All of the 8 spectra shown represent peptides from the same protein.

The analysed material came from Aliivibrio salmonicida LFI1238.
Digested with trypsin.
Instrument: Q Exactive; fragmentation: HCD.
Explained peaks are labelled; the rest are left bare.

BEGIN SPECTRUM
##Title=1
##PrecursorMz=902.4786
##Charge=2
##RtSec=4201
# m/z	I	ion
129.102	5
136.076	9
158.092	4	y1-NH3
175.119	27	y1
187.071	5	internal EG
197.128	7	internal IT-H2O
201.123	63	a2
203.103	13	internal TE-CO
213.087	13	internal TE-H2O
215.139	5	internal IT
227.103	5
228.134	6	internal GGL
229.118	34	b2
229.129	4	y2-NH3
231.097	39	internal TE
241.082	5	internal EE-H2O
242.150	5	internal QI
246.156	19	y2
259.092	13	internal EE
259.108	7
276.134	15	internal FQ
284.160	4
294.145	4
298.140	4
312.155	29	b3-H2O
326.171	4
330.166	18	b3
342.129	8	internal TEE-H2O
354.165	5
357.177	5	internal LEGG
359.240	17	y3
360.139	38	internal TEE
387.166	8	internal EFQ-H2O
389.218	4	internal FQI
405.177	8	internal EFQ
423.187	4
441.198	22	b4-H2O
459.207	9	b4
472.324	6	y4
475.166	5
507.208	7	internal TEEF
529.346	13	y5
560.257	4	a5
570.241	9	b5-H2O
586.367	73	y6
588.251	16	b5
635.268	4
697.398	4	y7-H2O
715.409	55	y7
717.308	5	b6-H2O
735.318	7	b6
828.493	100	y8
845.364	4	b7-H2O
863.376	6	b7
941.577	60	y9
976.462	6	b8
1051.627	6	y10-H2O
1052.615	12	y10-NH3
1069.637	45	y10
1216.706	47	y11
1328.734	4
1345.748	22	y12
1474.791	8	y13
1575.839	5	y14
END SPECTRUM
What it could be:
1. DITEEFQILEGGLLAR, probability 99%

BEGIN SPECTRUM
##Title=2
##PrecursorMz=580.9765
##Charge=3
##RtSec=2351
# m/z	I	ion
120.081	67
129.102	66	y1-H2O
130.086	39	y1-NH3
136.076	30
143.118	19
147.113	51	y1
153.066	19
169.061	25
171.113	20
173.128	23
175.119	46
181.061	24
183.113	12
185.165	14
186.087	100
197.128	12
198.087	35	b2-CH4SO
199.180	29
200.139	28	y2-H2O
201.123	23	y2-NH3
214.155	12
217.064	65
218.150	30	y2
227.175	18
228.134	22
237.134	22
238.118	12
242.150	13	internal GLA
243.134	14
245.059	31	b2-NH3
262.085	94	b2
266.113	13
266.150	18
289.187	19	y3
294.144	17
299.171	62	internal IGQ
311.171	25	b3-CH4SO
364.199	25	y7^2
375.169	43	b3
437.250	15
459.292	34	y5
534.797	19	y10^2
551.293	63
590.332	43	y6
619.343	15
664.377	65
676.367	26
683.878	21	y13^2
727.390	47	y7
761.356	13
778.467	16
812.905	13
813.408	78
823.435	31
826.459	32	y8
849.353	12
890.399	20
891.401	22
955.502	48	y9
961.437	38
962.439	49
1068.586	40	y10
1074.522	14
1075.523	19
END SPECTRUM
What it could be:
1. M[+15.9949]NIGQILEVHMGLAAK, probability 99%
Probable co-eluting peptide: IGGDRFDEAIINYVR, 3+, precursor 579.97. Ions: b2 171.113, y1 175.119, b3 228.134, y3 437.250, y4 551.293, y5 664.377, b7 761.356, b8 890.399, b9 961.437, b10 1074.522

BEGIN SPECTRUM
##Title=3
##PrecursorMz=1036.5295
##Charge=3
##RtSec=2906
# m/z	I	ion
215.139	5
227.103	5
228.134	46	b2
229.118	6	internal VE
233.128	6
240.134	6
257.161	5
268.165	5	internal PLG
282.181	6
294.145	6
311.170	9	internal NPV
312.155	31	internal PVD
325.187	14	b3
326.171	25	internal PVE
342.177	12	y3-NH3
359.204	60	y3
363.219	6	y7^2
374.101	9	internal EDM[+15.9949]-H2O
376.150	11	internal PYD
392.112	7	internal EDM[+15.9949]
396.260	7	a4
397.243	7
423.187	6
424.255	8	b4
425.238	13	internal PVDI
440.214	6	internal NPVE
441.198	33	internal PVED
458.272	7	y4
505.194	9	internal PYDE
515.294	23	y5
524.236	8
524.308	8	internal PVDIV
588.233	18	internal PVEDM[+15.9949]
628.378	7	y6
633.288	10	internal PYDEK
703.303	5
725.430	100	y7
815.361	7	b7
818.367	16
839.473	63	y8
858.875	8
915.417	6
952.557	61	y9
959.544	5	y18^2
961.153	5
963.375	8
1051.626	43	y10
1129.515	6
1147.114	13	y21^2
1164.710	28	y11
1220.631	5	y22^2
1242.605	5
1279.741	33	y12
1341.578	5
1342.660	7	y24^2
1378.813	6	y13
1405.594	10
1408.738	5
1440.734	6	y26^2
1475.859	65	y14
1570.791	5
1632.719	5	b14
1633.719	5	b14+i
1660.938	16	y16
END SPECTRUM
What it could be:
1. INPVEDM[+15.9949]PYDEKGQPVDIVLNPLGVPSR, probability 99%

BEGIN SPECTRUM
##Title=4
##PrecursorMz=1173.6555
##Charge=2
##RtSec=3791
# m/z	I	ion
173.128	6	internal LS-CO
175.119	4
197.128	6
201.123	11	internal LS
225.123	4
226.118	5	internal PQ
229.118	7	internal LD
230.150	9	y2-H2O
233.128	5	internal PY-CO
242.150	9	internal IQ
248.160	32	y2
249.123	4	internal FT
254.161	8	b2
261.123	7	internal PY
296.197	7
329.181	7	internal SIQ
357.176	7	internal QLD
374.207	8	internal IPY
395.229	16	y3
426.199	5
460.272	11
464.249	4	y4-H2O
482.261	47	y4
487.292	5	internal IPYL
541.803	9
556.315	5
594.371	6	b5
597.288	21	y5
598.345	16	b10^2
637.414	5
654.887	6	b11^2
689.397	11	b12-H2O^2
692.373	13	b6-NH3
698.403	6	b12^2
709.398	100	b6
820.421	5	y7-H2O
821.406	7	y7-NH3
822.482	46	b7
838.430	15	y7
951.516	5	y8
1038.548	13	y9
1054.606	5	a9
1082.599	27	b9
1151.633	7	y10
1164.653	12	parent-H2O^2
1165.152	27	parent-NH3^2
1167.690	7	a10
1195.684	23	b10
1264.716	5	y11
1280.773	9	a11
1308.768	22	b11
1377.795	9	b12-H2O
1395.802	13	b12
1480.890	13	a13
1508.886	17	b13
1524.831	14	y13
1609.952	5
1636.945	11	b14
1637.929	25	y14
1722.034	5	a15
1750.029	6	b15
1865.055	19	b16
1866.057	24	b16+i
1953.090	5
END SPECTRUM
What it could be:
1. RPQVLDIPYLLSIQLDSFTK, probability 99%

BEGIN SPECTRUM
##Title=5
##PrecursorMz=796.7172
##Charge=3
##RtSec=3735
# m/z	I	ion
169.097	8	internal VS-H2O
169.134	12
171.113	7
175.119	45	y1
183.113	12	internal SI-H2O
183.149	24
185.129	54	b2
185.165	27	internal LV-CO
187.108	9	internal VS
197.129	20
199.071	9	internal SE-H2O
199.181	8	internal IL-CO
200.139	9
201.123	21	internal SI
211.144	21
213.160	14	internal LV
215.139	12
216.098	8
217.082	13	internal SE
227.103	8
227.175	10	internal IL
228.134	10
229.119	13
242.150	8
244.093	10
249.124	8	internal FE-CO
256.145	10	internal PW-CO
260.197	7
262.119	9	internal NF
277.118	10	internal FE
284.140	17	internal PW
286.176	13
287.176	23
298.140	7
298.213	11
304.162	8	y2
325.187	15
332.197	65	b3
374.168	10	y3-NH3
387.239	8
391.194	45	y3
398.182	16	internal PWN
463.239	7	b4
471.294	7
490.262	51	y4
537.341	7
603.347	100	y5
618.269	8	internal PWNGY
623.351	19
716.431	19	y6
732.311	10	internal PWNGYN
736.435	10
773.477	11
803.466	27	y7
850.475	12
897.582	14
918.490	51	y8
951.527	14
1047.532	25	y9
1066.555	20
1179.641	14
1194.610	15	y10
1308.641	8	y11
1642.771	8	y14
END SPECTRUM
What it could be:
1. IAFMPWNGYNFEDSILVSER, probability 99%

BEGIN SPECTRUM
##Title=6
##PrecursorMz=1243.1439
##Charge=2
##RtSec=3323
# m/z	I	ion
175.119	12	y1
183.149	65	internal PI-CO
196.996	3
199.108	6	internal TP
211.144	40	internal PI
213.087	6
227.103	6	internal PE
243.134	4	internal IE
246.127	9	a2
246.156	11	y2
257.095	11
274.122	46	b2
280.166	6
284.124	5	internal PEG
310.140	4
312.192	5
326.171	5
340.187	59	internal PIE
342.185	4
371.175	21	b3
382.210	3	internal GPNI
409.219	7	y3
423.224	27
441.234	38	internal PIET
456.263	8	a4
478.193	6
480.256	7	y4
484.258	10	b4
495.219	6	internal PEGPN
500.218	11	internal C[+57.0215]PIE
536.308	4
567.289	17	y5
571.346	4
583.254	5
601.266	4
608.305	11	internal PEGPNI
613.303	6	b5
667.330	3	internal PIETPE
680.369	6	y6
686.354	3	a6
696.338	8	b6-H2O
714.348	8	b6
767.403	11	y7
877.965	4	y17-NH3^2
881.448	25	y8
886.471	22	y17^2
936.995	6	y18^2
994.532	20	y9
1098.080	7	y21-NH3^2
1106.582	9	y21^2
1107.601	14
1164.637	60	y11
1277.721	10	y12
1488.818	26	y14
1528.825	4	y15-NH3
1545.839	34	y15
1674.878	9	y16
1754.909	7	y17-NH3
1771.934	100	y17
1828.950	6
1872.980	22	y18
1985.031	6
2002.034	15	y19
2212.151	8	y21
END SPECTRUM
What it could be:
1. LC[+57.0215]PIETPEGPNIGLINSLSAYAR, probability 99%

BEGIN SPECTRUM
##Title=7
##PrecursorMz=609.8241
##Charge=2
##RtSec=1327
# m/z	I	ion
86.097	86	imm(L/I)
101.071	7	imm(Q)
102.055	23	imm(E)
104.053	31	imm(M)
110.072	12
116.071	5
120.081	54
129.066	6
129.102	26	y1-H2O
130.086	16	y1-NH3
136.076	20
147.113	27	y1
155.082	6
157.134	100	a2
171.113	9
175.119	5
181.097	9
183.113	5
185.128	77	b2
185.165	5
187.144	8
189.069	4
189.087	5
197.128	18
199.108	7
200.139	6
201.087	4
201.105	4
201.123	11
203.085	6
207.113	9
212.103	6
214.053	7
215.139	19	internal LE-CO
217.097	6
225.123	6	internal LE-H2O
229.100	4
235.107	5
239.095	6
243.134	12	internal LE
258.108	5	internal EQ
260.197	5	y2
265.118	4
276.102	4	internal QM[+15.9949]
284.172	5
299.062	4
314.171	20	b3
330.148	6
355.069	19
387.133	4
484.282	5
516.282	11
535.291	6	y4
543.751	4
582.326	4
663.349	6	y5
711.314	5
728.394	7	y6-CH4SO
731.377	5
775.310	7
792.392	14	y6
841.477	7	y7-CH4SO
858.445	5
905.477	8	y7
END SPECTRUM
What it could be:
1. ALEIEQM[+15.9949]QLK, probability 99%

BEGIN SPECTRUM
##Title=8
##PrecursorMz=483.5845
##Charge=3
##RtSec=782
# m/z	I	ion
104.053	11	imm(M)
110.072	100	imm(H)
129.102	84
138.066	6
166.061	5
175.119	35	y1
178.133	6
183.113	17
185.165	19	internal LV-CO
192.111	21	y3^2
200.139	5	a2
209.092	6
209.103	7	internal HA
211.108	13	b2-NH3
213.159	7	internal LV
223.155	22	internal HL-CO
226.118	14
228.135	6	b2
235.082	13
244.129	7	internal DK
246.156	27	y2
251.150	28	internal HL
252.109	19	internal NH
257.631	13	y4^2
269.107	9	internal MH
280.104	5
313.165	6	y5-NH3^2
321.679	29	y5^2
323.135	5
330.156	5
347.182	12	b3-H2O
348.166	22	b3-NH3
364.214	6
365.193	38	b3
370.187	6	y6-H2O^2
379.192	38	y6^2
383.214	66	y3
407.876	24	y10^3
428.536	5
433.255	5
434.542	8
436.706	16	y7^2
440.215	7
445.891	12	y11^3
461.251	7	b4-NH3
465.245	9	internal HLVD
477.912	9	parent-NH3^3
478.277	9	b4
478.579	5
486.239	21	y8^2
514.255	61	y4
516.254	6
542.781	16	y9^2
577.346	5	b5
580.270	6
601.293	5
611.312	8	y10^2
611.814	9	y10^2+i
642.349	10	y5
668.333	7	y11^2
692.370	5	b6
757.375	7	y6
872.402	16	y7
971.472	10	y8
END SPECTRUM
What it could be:
1. LNHLVDDKMHAR, probability 99%

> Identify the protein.
DNA-directed RNA polymerase subunit beta (rpoB, B6ENR3).

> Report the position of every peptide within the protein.
RPQVLDIPYLLSIQLDSFTK (18-37), LCPIETPEGPNIGLINSLSAYAR (558-580), IAFMPWNGYNFEDSILVSER (802-821), ALEIEQMQLK (945-954), DITEEFQILEGGLLAR (959-974), INPVEDMPYDEKGQPVDIVLNPLGVPSR (1079-1106), MNIGQILEVHMGLAAK (1107-1122), LNHLVDDKMHAR (1234-1245).

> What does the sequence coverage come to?
A total of 145 of 1342 residues (11%).